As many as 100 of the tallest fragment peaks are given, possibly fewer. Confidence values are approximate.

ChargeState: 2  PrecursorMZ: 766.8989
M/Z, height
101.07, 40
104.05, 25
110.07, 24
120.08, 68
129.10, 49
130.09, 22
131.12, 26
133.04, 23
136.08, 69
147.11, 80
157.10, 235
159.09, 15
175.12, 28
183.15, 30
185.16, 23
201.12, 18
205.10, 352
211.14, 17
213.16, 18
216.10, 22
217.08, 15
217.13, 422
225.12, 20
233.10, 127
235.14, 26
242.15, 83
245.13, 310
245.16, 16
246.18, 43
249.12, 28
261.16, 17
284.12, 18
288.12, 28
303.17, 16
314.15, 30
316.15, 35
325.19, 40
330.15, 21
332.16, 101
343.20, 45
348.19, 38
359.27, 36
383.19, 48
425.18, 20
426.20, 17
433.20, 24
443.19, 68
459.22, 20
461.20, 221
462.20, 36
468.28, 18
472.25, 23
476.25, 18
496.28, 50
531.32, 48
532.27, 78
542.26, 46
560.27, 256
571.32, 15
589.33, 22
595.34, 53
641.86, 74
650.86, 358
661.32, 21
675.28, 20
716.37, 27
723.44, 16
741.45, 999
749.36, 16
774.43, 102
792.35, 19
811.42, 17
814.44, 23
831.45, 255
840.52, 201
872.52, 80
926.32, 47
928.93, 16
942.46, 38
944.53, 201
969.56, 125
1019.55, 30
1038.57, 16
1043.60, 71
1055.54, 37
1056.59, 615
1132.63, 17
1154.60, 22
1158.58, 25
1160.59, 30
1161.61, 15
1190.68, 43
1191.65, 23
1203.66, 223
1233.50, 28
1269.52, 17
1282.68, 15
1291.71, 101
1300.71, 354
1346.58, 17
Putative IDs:
1. TMPFSEVPLGDIVK 0.90
Mods: none
Molecular formula: C70H113N15O21S
Calculated monoisotopic mass: 1531.7956 Da
Mass error: -8.1 ppm
Intensity explained: 68%
Bond coverage: 11 of 13
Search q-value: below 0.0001
Measured neutral mass: 1531.783 Da
Peak labels: 147.11 [y1] | 246.18 [y2] | 359.27 [y3] | 531.32 [y5] | 741.45 [y7] | 840.52 [y8] | 969.56 [y9] | 1056.59 [y10] | 1203.66 [y11] | 1300.71 [y12] | 650.86 [y12++] | 716.37 [y13++] | 233.10 [b2] | 330.15 [b3] | 792.35 [b7] | 129.10 [y1-H2O] | 130.09 [y1-NH3] | 723.44 [y7-H2O] | 641.86 [y12-H2O++] | 675.28 [b6-H2O] | 205.10 [a2] | 183.15 [PL-CO internal] | 185.16 [IV-CO internal] | 211.14 [PL internal] | 213.16 [IV internal] | 217.08 [SE internal] | 217.13 [PF-CO internal] | 245.13 [PF internal] | 314.15 [PFS-H2O internal] | 316.15 [SEV internal] | 332.16 [PFS internal] | 383.19 [PLGD internal] | 461.20 [PFSE internal] | 496.28 [PLGDI internal] | 560.27 [PFSEV internal] | 595.34 [PLGDIV internal] | 104.05 [immonium M] | 120.08 [immonium F]
Probable co-eluting peptide: LQTFVLGPGFGIGAR (2+, m/z 766.94): 175.12 [y1] | 242.15 [b2] | 343.20 [b3] | 774.43 [y8] | 831.45 [y9] | 944.53 [y10] | 1043.60 [y11] | 1291.71 [y13]

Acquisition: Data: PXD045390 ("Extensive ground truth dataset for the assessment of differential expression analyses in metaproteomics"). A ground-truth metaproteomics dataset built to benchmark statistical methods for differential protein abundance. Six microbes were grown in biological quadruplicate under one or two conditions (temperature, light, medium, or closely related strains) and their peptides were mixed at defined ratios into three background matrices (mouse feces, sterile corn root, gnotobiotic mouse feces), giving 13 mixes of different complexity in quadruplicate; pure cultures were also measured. Enzyme: trypsin. MS/MS on Orbitrap Exploris 480, fragmentation by HCD.